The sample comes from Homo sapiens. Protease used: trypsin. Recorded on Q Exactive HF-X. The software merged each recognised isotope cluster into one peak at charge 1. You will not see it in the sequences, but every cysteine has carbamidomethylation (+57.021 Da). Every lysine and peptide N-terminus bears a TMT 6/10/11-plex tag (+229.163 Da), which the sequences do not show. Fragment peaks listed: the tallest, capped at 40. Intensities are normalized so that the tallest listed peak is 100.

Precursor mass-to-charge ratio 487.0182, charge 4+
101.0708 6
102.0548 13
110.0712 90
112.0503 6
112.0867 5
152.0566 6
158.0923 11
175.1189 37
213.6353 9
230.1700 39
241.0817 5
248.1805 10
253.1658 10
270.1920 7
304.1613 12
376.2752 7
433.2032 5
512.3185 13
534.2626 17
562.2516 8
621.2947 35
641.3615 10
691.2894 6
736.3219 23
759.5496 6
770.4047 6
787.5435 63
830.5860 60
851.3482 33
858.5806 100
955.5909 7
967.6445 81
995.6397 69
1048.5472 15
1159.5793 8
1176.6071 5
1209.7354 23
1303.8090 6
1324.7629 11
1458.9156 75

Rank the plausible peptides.
KLSAHVDDSGSQSR (prob. 99%)

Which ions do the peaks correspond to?
175.12 = y1+ | 534.26 = y5+ | 621.29 = y6+ | 736.32 = y7+ | 851.35 = y8+ | 787.54 = b3+ | 858.58 = b4+ | 995.64 = b5+ | 1209.74 = b7+ | 1324.76 = b8+ | 158.09 = y1-NH3+ | 759.55 = a3+ | 830.59 = a4+ | 967.64 = a5+ | 101.07 = imm Q | 110.07 = imm H | 112.09 = imm R-NH3 | 230.17 = tag ion

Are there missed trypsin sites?
The number of missed sites is 1: after K1.

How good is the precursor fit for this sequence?
Calculation gives m/z 487.0180, hence an error of +0.3 ppm.

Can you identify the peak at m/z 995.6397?
You are looking at b5+ at m/z 995.6397, which corresponds to the first 5 residues (KLSAH), charge 1+.

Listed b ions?
b3, b4, b5, b7 and b8.